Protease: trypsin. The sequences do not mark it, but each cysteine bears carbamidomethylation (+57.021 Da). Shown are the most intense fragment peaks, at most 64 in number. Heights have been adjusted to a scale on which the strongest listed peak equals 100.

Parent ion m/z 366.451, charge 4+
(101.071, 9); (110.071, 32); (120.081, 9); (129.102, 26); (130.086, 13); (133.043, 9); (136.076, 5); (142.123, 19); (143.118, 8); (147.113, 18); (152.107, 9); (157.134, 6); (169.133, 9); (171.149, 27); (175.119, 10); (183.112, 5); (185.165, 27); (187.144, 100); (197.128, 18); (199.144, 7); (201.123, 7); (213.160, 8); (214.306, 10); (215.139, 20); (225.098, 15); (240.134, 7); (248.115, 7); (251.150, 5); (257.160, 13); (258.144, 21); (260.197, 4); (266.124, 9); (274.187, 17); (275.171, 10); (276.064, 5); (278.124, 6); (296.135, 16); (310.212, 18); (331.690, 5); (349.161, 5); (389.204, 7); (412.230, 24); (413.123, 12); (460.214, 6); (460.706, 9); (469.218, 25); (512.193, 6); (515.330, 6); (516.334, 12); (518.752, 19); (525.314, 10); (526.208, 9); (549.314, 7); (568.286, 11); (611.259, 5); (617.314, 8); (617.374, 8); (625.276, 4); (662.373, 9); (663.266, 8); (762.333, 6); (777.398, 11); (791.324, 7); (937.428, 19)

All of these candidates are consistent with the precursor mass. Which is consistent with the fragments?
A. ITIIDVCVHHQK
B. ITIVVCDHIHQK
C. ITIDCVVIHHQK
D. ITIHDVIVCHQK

B, sequence ITIVVCDHIHQK.

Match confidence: secure, 99%
Peak assignments:
ion	m/z
y1	147.113
y2	275.171
y3	412.230
y4	525.314
y5	662.373
y5^2+	331.690
y6	777.398
y6^2+	389.204
y7	937.428
y7^2+	469.218
y8^2+	518.752
y9^2+	568.286
b2	215.139
y1-H2O	129.102
y1-NH3	130.086
y2-H2O	257.160
y2-NH3	258.144
y7-H2O^2+	460.214
y7-NH3^2+	460.706
b2-H2O	197.128
b3-H2O	310.212
a2	187.144
internal VV-CO	171.149
internal IV-CO	185.165
internal VV	199.144
internal IV	213.160
internal HI	251.150
internal HQ	266.124
internal CD	276.064
internal CDH	413.123
internal VCDH	512.193
internal CDHI	526.208
Imm-Q	101.071
Imm-H	110.071
Imm-C(cam)	133.043